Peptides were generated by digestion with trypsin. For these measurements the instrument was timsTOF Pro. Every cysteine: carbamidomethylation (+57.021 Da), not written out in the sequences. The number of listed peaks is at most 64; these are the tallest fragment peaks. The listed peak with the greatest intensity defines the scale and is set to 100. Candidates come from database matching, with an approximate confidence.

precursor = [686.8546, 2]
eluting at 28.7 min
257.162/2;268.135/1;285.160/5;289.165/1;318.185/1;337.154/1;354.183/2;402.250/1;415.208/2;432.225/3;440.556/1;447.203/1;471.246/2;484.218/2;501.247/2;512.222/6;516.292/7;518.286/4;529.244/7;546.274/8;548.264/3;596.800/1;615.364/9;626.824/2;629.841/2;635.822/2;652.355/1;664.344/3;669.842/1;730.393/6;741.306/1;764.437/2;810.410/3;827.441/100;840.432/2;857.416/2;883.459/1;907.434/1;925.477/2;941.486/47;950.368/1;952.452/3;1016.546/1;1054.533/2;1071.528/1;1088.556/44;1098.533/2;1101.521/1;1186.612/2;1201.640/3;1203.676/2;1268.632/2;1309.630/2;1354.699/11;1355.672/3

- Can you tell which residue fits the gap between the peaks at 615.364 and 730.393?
  Between the peaks lies a gap of 115.029, matching aspartate (D), for which the residue mass is 115.027.

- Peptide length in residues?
  A total of 12 residues.

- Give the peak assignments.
  257.162 → a3
268.135 → b3-NH3
285.160 → b3
289.165 → y2
318.185 → GLF internal
402.250 → y3
415.208 → b4-NH3
432.225 → b4
471.246 → y8^2
516.292 → y4
529.244 → b5-NH3
546.274 → b5
615.364 → y5
629.841 → y11^2
730.393 → y6
810.410 → y7-NH3
827.441 → y7
857.416 → b8
941.486 → y8
1071.528 → y9-NH3
1088.556 → y9
1201.640 → y10

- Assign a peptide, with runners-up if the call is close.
  * NGLFNPDVNLNR, 99%

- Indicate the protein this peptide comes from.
  NADH dehydrogenase [ubiquinone] 1 alpha subcomplex subunit 4 (L917_03562, W2LQB6), residues 68 to 79; number of other genes with the same peptide: 1.

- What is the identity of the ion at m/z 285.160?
  m/z: 285.160 | Ion: b3 | Description: the first 3 residues (NGL), charge 1+

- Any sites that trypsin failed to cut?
  Zero.

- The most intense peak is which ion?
  It is y7 at m/z 827.441: the last 7 residues (PDVNLNR), charge 1+.